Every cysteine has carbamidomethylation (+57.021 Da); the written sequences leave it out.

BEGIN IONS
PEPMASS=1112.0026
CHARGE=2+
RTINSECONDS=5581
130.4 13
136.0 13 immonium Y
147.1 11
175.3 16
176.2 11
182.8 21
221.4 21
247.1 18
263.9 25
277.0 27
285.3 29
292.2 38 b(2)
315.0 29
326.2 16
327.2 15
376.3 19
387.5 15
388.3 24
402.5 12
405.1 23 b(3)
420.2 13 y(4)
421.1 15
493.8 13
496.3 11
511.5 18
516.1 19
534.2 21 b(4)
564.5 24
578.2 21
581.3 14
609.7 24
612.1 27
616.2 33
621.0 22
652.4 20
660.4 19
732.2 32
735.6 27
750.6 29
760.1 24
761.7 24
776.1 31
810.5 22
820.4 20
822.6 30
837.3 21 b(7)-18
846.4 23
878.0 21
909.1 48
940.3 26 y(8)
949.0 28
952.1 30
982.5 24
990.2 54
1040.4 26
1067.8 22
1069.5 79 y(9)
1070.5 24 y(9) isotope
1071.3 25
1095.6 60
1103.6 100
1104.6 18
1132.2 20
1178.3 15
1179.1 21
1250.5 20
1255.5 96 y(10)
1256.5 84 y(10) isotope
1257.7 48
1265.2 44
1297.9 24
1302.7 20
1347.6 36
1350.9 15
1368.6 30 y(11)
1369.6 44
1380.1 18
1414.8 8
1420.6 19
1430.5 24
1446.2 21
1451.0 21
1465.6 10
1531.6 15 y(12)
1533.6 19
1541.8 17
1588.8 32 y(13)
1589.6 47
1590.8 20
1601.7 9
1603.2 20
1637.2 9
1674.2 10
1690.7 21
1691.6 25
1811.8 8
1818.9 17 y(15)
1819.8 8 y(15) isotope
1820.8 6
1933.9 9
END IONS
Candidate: QYLETGYIWEQYNDSTGR (prob. 98%)
Chemical formula: C99H139N25O34
Calculated mass: 2221.9916 Da
Error: -0.4 ppm
Share of listed intensity explained: 22%
Bonds covered: 10 of 17
From protein: Mannosyl-oligosaccharide glucosidase isoform X1 (mogs, A0AC58JCS0)
Observed mass: 2221.991 Da
Order not shown by the fragments: Q1-Y2, Q11-D14, S15-R18

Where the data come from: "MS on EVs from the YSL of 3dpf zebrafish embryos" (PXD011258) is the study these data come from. Source organism: Danio rerio. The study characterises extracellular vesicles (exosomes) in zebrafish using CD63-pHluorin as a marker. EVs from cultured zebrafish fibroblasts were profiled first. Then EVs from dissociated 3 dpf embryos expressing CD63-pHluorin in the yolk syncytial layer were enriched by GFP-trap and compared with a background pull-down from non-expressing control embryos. Proteins were digested with trypsin. The measurements used LTQ Orbitrap as the mass spectrometer and HCD for fragmentation. Fragments were measured at unit resolution, so match them within 0.5 m/z.